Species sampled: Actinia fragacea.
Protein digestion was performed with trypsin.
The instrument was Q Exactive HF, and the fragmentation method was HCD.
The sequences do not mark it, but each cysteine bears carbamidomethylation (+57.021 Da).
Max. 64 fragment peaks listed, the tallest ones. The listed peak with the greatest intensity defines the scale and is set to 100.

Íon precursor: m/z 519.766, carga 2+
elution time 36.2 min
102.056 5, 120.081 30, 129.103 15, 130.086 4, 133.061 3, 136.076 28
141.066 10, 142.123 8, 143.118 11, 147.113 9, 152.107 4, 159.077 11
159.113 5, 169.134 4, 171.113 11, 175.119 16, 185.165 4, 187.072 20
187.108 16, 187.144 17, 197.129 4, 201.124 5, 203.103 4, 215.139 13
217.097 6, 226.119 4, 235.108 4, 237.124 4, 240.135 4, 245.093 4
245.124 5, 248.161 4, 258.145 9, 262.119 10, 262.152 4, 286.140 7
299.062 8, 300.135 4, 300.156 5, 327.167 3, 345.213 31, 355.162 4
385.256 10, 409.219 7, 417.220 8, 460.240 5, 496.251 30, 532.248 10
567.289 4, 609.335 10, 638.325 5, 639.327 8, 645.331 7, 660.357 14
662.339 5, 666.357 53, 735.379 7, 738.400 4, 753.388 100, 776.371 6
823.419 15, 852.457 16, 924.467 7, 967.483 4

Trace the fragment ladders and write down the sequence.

The uncharged mass of the precursor at m/z 519.766 (2+) is 1037.517 Da.

With water plus a proton (19.018) as the starting point, the y ladder from the C-terminus reads:
y1 175.119: +156.101 = R
y2 262.152: +87.033 = S
y3 409.219: +147.067 = F
y4 496.251: +87.032 = S
y5 609.335: +113.084 = L/I
y6 666.357: +57.022 = G
y7 753.388: +87.031 = S
y8 852.457: +99.069 = V
y9 967.483: +115.026 = D
From the final y ion to the full peptide (MH+): 71.04 = A

Beginning at a proton (1.007), read the b ions from the N-terminus:
b(n) 187.072: +186.065 = a gap, perhaps W, or A + D, or E + G
b(n) 286.140: +99.068 = V

Match: ADVSGLSFSR, calculated mass 1037.514 Da. The ladders do not distinguish L from I.

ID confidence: confident
Peak annotations: y(1) +R at 175.119 | y(2) +S at 262.152 | y(3) +F at 409.219 | y(4) +S at 496.251 | y(5) +L at 609.335 | y(6) +G at 666.357 | y(7) +S at 753.388 | y(8) +V at 852.457 | y(9) +D at 967.483 | b(2) +AD at 187.072 | b(3) +V at 286.140 | y(2)-NH3 at 245.124 | y(7)-H2O at 735.379 | b(4)-H2O at 355.162 | a(2) at 159.077 | a(3) at 258.145 | internal GL-CO at 143.118 | internal VS-CO at 159.113 | internal GL at 171.113 | internal VS at 187.108 | internal LS at 201.124 | internal SF-H2O at 217.097 | internal SF at 235.108 | imm F at 120.081